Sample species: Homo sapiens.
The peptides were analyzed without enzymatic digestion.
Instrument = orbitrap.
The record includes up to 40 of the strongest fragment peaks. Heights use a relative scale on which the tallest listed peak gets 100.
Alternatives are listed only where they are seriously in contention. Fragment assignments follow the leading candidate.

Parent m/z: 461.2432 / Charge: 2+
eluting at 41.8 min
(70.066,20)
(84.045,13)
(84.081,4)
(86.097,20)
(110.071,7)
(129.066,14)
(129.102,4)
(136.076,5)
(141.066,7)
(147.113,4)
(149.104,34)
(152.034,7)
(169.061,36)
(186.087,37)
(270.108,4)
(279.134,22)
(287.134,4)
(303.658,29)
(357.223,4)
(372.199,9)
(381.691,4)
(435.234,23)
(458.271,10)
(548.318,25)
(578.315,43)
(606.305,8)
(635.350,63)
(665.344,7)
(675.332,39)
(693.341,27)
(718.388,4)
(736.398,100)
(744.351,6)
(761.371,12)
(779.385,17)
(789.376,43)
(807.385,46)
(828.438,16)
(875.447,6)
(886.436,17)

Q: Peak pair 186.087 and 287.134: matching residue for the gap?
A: Delta = 101.047; match: threonine (T) (residue mass 101.048).

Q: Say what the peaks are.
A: 70.066 (imm. P) | 84.045 (imm. Q-NH3) | 86.097 (imm. L/I) | 136.076 (imm. Y) | 169.061 (b2-NH3) | 186.087 (b2) | 270.108 (b3-NH3) | 279.134 (y2) | 287.134 (b3) | 357.223 (internal SIR) | 435.234 (y3) | 458.271 (internal TSIR) | 548.318 (y4) | 635.350 (y5) | 718.388 (y6-H2O) | 736.398 (y6)

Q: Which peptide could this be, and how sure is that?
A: {"GQTSIRPY": "99%"}

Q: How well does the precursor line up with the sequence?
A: From the calculated m/z, 461.2431, an error of +0.3 ppm follows.